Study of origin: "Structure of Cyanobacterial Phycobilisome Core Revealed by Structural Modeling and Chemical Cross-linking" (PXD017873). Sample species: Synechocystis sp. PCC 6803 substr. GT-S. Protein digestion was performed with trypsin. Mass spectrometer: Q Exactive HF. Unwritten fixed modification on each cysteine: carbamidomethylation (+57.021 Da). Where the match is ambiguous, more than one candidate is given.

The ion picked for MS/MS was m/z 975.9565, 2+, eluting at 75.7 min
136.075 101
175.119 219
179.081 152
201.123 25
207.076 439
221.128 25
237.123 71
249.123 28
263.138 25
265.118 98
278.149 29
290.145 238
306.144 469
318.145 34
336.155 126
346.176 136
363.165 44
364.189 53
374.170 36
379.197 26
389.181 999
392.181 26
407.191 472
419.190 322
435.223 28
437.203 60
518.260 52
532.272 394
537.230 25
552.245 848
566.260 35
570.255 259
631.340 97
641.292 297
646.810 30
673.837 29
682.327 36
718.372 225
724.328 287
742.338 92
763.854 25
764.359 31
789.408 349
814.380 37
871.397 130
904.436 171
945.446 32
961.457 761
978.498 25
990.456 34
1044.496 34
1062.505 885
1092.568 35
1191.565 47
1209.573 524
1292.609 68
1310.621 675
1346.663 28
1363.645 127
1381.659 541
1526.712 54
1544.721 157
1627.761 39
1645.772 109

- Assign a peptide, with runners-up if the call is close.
  1. (+43.01)-YVTYATFTGDASVLEDR (confidence 0.90)

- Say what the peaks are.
  389.181: b(3)-H2O, 1062.505: y(10), 552.245: b(4)-H2O, 961.457: y(9), 1310.621: y(12), 1381.659: y(13), 1209.573: y(11), 407.191: b(3), 306.144: b(2), 207.076: b(1), 532.272: y(4), 789.408: y(7), 419.190: y(3), 641.292: b(5), 724.328: b(6)-H2O, 570.255: b(4), 290.145: y(2), 718.372: y(6), 175.119: y(1), 904.436: y(8), 1544.721: y(14), 179.081: a(1), 346.176: internal VTY-H2O, 871.397: b(7)-H2O, 1363.645: y(13)-H2O, 336.155: internal TYA, 1645.772: y(15), 136.075: imm. Y, 265.118: internal TY, 631.340: y(5), 742.338: b(6), 237.123: internal TY-CO, 1292.609: y(12)-H2O, 437.203: internal TYAT, 1526.712: y(14)-H2O, 364.189: internal VTY, 1191.565: y(11)-H2O, 1627.761: y(15)-H2O, 814.380: y(15)-H2O^2, 682.327: y(13)-H2O^2, 1044.496: y(10)-H2O, 990.456: b(8), 318.145: internal TYA-H2O, 764.359: y(14)-H2O^2 isotope, 646.810: y(12)-H2O^2, 278.149: a(2), 435.223: internal VTYA, 249.123: internal TF, 379.197: a(3), 763.854: y(14)-H2O^2, 201.123: internal VT, 221.128: internal TF-CO

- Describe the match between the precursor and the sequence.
  The theoretical m/z is 975.9576, which gives an error of -1.1 ppm.

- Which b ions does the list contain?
  b1, b2, b3, b4, b5, b6 and b8.

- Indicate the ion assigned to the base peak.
  The ion b(3)-H2O accounts for m/z 389.181: the first 3 residues (YVT), charge 1+ after loss of water.

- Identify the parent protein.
  C-phycocyanin beta subunit (cpcB, Q54714), residues 92 to 108.